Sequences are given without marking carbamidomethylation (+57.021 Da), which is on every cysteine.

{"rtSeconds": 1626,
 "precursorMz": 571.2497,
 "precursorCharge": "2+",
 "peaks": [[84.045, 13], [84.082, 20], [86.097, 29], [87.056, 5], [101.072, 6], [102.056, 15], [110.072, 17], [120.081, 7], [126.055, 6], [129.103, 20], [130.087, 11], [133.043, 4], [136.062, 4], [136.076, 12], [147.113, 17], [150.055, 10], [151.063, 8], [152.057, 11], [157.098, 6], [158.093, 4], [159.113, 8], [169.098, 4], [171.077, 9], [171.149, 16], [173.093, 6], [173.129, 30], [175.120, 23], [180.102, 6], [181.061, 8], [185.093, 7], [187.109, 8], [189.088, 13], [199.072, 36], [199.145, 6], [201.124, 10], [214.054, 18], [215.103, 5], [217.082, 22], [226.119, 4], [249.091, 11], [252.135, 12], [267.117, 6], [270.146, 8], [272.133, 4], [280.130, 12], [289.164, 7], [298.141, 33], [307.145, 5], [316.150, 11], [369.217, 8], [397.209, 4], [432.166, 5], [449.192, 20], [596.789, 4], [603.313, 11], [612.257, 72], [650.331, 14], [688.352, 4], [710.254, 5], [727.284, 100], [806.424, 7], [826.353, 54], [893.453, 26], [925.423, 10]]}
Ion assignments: 175.120 [y1] | 289.164 [y2] | 449.192 [y3] | 612.257 [y4] | 727.284 [y5] | 826.353 [y6] | 925.423 [y7] | 217.082 [b2] | 316.150 [b3] | 158.093 [y1-NH3] | 272.133 [y2-NH3] | 432.166 [y3-NH3] | 710.254 [y5-NH3] | 199.072 [b2-H2O] | 298.141 [b3-H2O] | 397.209 [b4-H2O] | 102.056 [a1] | 189.088 [a2] | 159.113 [internal SV-CO] | 169.098 [internal SV-H2O] | 171.149 [internal VV-CO] | 187.109 [internal SV] | 199.145 [internal VV] | 215.103 [internal VD] | 84.045 [Imm-E-H2O] | 87.056 [Imm-N] | 133.043 [Imm-C(cam)] | 136.076 [Imm-Y]
Sequence: ESVVDYCNR, very high, 99%
Modifications: only the fixed ones
Chemical formula: C46H72N14O18S
Matched intensity: 57%
Backbone bonds with an ion: 7 of 8
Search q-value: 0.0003
Order not shown by the fragments: E1-S2

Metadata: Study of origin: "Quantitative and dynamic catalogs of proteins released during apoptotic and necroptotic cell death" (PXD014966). The sample analysed here came from Homo sapiens. The sample: time: 1 h; method: label-free. Cleaved with trypsin. The fragments were produced by HCD.